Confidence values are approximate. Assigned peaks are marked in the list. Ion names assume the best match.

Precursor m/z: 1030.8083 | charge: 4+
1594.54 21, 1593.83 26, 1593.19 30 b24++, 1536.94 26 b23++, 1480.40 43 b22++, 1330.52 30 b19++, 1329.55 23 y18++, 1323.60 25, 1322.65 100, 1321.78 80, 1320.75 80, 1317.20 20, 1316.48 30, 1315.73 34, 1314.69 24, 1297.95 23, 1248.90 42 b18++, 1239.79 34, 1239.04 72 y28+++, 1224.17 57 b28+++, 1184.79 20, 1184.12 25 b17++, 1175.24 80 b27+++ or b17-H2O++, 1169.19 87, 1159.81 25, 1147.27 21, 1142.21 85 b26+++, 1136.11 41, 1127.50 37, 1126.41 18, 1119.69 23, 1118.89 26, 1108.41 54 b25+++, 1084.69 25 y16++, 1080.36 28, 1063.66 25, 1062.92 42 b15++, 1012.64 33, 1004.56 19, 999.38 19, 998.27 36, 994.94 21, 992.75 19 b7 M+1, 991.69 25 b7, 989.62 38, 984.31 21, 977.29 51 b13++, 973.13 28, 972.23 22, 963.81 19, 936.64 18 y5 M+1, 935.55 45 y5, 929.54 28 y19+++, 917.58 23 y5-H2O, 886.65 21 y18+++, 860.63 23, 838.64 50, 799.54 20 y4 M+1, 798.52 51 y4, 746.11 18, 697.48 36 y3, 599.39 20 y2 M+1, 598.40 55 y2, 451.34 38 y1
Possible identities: {"[+304.2071]-TPAGNFVTLEEGK[+304.2071]GDLEEYGQDLLHTVFK[+304.2071]": 0.99}
Molecular formula: C168[13C]21H294N38[15N]6O57; Monoisotopic mass: 4119.1986 Da; Share of listed intensity explained: 48%; Bonds covered: 16 of 28; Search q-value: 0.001; Protein's organism: Homo sapiens; Stretches of unproven order: P2-V7, T8-E10, G12-K13, G14-D15, L16-E17, G20-D22

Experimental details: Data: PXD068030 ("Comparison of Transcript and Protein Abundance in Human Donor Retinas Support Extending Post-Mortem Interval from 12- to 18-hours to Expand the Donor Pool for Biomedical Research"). The sample was taken from Homo sapiens. Experimental condition: material: retina (macular punch inferior to fovea); mixed in multiplex: post-mortem interval 12 h and 18 h, 7 donors; fraction: high pH fraction 31% acetonitrile. Digestion: trypsin. Precursors were fragmented using CID; instrument: Orbitrap Eclipse. Fragments were measured at unit resolution, so match them within 0.5 m/z.